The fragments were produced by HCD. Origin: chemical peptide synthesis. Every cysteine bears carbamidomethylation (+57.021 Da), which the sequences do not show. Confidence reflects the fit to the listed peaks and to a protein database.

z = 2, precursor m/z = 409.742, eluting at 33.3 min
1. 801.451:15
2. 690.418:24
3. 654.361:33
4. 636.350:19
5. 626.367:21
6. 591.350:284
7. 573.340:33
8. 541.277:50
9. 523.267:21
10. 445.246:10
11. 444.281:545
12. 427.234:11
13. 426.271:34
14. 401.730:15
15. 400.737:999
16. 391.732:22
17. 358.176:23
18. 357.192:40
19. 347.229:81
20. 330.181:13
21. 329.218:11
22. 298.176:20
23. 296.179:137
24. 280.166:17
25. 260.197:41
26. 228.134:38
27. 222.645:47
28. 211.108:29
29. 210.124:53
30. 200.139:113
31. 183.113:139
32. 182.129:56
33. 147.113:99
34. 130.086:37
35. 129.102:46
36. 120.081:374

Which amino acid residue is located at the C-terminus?
Lysine [K].

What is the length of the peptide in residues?
Number of residues: 7.

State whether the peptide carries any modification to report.
No modifications to list.

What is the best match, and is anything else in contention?
QVFPSLK (confidence 0.99)

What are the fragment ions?
prec-18(2+) = 400.737 | y4 = 444.281 | imm. F = 120.081 | y5 = 591.350 | y5(2+) = 296.179 | a2 = 200.139 | y1 = 147.113 | y3 = 347.229 | b2-18 = 210.124 | b5-18 = 541.277 | y4(2+) = 222.645 | y1-18 = 129.102 | y2 = 260.197 | b3-18 = 357.192 | b2 = 228.134 | y1-17 = 130.086 | y4-18 = 426.271 | y5-18 = 573.340 | b6-18 = 654.361 | b2-17 = 211.108 | y6 = 690.418 | b3-17 = 358.176 | int(PSL) = 298.176 | int(PSL-18) = 280.166 | y3-18 = 329.218 | int(FPSL) = 445.246